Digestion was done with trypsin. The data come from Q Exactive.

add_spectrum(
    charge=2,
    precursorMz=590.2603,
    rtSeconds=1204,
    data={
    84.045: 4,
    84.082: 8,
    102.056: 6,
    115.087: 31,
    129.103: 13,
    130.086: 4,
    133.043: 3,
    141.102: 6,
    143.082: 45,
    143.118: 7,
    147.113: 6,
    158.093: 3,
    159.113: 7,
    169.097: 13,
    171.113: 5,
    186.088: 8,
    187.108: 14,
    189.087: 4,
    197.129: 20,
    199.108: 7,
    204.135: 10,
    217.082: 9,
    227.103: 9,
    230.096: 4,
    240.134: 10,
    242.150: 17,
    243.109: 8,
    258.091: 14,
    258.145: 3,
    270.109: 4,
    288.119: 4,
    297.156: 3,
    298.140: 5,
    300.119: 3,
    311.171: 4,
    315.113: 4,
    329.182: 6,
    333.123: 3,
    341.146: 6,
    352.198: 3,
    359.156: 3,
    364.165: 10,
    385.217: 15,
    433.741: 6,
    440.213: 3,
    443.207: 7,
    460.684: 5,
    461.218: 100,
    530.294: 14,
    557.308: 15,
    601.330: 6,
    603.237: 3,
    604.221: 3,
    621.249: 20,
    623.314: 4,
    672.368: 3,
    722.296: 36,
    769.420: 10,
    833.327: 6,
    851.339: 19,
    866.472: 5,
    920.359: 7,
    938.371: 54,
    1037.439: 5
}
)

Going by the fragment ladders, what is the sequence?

The precursor ion (m/z 590.2603, charge 2+) has a neutral mass of 1178.506 Da.

y ladder from the C-terminus, baseline water + proton = 19.018:
y1 147.113: +128.095 = K
y2 204.135: +57.022 = G
y3 364.165: +160.030 = C(+57.02)
y4 461.218: +97.053 = P
y5 621.249: +160.031 = C(+57.02)
y6 722.296: +101.047 = T
y7 851.339: +129.043 = E
y8 938.371: +87.032 = S
y9 1037.439: +99.068 = V
The gap from the last y ion to the whole peptide (MH+) is 142.07, which corresponds to a gap consistent with A + A

b ladder, read from the N-terminal end, beginning with a proton (1.007):
b2 143.082: +142.075 = a gap consistent with A + A
b3 242.150: +99.068 = V
b4 329.182: +87.032 = S

What the steps support is [142.075]VSETC(cam)PC(cam)GK; they leave the rest open.

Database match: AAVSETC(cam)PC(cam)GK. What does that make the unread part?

The gap of 142.075 is AA, calculated 142.074.
The whole peptide comes to 1178.506 Da, against 1178.506 measured.

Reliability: 0.99
Peak assignments: y1 147.113, y2 204.135, y3 364.165, y4 461.218, y5 621.249, y6 722.296, y7 851.339, y8 938.371, y9 1037.439, b2 143.082, b3 242.150, b4 329.182, y1-H2O 129.103, y1-NH3 130.086, y2-NH3 187.108, y4-H2O 443.207, y5-NH3 604.221, y7-H2O 833.327, y8-H2O 920.359, y8-H2O(2+) 460.684, b4-H2O 311.171, b5-H2O 440.213, a2 115.087, internal-AV-CO 143.118, internal-AV 171.113, internal-SE-CO 189.087, internal-SE 217.082, internal-C(cam)P-CO 230.096, internal-C(cam)P 258.091, internal-PC(cam)G 315.113, Imm-E-H2O 84.045, Imm-K-NH3 84.082, Imm-E 102.056, Imm-C(cam) 133.043
Likely co-fragmented peptide: EKPAGSAEPEPAAPAQSK/3 at m/z 588.96, with b2 258.145, y5 530.294, y6 601.330, y7 672.368, y8 769.420